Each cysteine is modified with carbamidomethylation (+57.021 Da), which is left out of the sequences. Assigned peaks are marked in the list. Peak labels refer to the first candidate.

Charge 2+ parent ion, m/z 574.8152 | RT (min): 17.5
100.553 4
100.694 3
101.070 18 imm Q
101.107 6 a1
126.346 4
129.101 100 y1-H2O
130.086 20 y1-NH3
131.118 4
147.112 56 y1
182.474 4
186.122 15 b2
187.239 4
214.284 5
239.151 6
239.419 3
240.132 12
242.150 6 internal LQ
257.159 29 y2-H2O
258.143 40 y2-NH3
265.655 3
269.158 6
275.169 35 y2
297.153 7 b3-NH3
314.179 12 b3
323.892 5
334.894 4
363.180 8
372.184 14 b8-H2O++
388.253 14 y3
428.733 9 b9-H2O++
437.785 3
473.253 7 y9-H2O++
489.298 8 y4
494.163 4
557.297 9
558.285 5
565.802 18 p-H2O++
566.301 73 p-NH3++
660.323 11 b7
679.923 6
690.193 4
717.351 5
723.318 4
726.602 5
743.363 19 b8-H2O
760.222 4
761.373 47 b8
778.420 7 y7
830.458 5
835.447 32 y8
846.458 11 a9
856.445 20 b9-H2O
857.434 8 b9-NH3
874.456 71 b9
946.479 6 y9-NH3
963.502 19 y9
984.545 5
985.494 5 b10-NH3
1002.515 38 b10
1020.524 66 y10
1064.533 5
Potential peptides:
1. KGQGSTTTLQK (99%)
Mods: none; Molecular formula: C47H85N15O18; Theoretical neutral mass: 1147.6197 Da; Mass error: -3.4 ppm; From protein: Thyroglobulin (TG, P01266); Protein positions: 1680-1690; Precursor neutral mass: 1147.616 Da

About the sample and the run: Taxonomy: Homo sapiens. Proteins were digested with trypsin. Fragmentation | HCD.